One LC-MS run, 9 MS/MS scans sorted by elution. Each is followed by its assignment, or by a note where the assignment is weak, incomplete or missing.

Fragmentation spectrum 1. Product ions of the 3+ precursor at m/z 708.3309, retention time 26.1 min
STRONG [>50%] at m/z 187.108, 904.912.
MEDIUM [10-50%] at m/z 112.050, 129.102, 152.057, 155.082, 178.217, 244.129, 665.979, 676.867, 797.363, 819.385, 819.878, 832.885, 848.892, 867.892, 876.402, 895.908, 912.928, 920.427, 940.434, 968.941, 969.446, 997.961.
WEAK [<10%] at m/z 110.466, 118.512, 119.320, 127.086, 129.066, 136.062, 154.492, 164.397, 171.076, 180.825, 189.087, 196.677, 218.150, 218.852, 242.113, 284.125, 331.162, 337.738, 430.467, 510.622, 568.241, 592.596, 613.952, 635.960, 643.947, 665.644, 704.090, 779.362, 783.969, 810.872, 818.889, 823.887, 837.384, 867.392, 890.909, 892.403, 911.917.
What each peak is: none
Leading candidate: not identified

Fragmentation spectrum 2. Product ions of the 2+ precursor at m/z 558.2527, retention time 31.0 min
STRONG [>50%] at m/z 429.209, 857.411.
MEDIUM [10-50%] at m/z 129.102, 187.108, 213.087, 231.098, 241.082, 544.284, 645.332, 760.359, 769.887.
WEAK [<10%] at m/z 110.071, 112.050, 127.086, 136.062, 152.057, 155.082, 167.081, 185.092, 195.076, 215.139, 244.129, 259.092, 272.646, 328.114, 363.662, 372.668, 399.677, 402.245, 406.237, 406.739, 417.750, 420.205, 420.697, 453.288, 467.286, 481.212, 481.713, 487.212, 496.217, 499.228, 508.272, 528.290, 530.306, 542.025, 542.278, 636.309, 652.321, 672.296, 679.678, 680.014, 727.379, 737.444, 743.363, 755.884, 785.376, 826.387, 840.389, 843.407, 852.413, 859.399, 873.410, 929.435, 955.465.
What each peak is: 402.25: y3 +NRI, 530.31: y4 +Q, 645.33: y5 +D, 760.36: y6 +D, 857.41: y7 +P, 429.21: y7(2+), 259.09: b2 +EE, 840.39: y7-17, 420.21: y7-18(2+), 420.70: y7-17(2+), 241.08: b2-18, 231.10: a2, 185.09: internal PD-28, 213.09: internal PD, 328.11: internal PDD
Leading candidate: EEPDDQNRI
Estimated probability: 95%
Intensity explained: 53%; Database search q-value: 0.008; Protein match: Low affinity immunoglobulin gamma Fc region receptor II-b (FCGR2B, P31994)

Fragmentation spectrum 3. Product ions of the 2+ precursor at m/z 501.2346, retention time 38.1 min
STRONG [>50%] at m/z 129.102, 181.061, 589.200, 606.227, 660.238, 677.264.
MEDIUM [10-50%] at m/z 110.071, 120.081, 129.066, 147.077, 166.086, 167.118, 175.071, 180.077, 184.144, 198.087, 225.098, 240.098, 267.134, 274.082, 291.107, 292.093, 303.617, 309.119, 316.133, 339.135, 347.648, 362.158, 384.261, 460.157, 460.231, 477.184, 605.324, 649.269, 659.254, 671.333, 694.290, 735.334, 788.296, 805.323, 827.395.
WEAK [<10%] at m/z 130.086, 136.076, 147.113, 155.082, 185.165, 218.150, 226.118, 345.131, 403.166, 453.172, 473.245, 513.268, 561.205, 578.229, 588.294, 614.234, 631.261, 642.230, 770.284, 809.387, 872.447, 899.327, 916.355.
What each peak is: 166.09: y1 +F, 267.13: y2 +T, 827.40: y7, 175.07: b2 +SS, 588.29: b6, 735.33: b7 +M[Oxidation], 809.39: y7-18, 671.33: b7-64, 147.08: a2, 120.08: F immonium
Leading candidate: SSAKVDM[Oxidation]TF
Estimated probability: 45%

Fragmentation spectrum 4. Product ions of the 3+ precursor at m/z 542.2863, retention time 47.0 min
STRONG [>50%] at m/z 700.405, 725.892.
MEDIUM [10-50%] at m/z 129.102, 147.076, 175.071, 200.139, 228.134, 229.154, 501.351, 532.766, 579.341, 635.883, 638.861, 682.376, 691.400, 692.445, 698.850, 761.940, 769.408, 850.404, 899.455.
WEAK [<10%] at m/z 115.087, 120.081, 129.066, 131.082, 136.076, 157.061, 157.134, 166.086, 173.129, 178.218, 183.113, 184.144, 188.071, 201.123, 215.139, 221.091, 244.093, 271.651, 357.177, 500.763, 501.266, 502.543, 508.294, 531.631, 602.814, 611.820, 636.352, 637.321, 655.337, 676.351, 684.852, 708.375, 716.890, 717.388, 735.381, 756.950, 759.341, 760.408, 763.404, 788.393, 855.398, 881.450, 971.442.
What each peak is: 229.15: y2 +PL, 692.45: y6, 638.86: y13(2+), 682.38: y14(2+) +S, 725.89: y15(2+) +S, 769.41: y16(2+) +S, 175.07: b2 +SS, 698.85: b15(2+), 716.89: y15-18(2+), 760.41: y16-18(2+), 157.06: b2-18, 244.09: b3-18, 147.08: a2, 717.39: y15-18(2+) M+1
Leading candidate: SSSSGGRGGAEPRPLPL
Estimated probability: 90%
Not ruled out: SSSPPRQAARSPSSLP (5%)
More than one peptide fits the precursor and some of the fragments.
Intensity explained: 30%; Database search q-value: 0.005; Protein match: sn-1-specific diacylglycerol lipase ABHD11 (ABHD11, Q8NFV4)

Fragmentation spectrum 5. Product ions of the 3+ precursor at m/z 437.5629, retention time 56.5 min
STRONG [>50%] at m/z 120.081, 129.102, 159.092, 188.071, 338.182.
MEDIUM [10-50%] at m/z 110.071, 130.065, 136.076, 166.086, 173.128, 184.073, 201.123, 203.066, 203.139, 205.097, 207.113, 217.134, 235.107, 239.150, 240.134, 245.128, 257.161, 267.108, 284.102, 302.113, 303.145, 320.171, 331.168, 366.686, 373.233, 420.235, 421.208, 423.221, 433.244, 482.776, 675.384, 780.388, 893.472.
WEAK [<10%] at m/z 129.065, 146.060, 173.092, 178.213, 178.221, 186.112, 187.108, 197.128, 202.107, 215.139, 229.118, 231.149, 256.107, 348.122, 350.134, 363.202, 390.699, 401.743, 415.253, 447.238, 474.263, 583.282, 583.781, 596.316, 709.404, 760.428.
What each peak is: 205.10: y1 +W, 363.20: b3 +KSF, 780.39: b7, 390.70: b7(2+), 893.47: b8 +L, 447.24: b8(2+), 302.11: y2-17, 583.28: y10-17(2+), 120.08: F immonium, 159.09: W immonium, 583.78: y10-17(2+) M+1
Leading candidate: KSFSKSDLVNW
Estimated probability: 90%
Intensity explained: 19%; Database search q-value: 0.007; Protein match: Nardilysin (NRDC, O43847)

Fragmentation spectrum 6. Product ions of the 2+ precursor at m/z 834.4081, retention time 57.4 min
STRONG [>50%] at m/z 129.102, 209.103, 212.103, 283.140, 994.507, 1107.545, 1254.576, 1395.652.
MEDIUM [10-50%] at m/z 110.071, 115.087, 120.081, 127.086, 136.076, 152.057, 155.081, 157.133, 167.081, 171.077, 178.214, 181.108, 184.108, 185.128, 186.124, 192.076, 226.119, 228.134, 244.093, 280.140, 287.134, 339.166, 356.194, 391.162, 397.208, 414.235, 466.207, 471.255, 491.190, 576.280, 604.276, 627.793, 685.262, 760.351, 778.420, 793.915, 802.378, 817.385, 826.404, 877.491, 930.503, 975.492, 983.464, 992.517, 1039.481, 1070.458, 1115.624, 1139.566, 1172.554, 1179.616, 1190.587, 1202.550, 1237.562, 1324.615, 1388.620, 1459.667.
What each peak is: 414.24: y4, 185.13: b2 +AL, 471.26: b5 +TNA, 778.42: b8 +VAH, 877.49: b9 +V, 992.52: b10 +D, 1107.55: b11 +D, 1254.58: b12 +M[Oxidation], 627.79: b12(2+), 397.21: y4-17, 975.49: b10-17, 1190.59: b12-64, 1237.56: b12-17, 760.35: b15-17(2+), 157.13: a2, 283.14: internal PNA, 287.13: internal TNA, 356.19: internal NAVA, 110.07: H immonium
Leading candidate: ALTNAVAHVDDM[Oxidation]PNAL
Estimated probability: 90%
Intensity explained: 31%; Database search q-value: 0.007; Protein match: Hemoglobin subunit alpha (HBA1, P69905)

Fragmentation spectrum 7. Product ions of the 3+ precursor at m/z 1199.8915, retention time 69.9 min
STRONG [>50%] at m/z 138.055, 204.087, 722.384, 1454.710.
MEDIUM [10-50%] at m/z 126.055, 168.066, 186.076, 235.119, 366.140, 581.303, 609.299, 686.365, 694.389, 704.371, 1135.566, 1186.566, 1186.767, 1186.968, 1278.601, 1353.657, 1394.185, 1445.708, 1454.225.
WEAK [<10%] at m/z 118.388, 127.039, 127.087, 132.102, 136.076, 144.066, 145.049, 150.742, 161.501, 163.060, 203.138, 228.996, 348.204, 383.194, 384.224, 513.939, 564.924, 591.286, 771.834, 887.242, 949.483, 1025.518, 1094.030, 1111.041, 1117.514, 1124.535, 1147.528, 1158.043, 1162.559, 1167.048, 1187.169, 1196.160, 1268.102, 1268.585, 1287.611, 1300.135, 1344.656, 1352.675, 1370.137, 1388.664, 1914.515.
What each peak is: none
Leading candidate: unassigned

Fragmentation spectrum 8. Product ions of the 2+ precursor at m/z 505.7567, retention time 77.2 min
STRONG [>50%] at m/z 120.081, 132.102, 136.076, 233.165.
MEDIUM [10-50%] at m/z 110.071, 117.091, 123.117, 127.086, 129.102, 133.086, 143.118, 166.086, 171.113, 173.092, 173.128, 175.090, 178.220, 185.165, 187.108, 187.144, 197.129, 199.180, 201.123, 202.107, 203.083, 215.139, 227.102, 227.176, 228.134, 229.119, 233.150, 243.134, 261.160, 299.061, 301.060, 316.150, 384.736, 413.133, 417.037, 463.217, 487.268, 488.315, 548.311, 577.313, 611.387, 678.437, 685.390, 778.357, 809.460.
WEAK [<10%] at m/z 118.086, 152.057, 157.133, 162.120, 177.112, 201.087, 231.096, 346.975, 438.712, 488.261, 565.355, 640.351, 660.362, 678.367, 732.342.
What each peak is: 132.10: y1 +L, 233.15: y2 +T, 261.16: b2 +FL, 463.22: b4 +SD, 778.36: b7 +ISD, 215.14: y2-18, 732.34: y7-18, 233.17: a2, 316.15: internal LSD, 120.08: F immonium
Leading candidate: FLSDISDTL
Estimated probability: 75%

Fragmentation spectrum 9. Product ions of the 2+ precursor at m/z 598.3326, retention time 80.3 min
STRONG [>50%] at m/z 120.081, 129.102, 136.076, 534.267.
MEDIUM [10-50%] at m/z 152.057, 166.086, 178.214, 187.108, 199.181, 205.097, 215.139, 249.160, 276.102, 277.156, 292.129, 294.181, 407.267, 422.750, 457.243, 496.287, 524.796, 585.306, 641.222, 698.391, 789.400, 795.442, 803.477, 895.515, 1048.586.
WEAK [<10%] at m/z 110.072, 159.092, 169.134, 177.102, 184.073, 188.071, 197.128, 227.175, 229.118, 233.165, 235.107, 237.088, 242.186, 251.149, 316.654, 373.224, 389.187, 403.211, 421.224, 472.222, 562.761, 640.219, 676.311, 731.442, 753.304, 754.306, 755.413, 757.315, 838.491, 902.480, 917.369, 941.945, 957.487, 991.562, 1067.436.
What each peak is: 166.09: y1 +F, 294.18: y2 +K, 407.27: y3 +L, 795.44: y6 +M[Oxidation]QI, 991.56: y8 +PV, 496.29: y8(2+), 1048.59: y9 +G, 524.80: y9(2+), 205.10: b2 +FG, 676.31: b6, 789.40: b7 +I, 902.48: b8 +L, 277.16: y2-17, 731.44: y6-64, 177.10: a2, 389.19: internal M[Oxidation]QI, 472.22: internal PVM[Oxidation]Q, 585.31: internal PVM[Oxidation]QI, 698.39: internal PVM[Oxidation]QIL, 120.08: F immonium
Leading candidate: FGPVM[Oxidation]QILKF
Estimated probability: 98%
Intensity explained: 38%; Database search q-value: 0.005; Protein match: Aldehyde dehydrogenase, mitochondrial (ALDH2, P05091)

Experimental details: The sample was obtained from Homo sapiens. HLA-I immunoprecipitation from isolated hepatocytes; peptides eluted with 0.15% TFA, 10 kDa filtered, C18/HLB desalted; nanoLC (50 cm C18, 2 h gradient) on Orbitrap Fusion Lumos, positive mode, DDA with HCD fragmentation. Proteolytic digestion was not part of the sample preparation. Instrument = Orbitrap Fusion Lumos; fragmentation = HCD.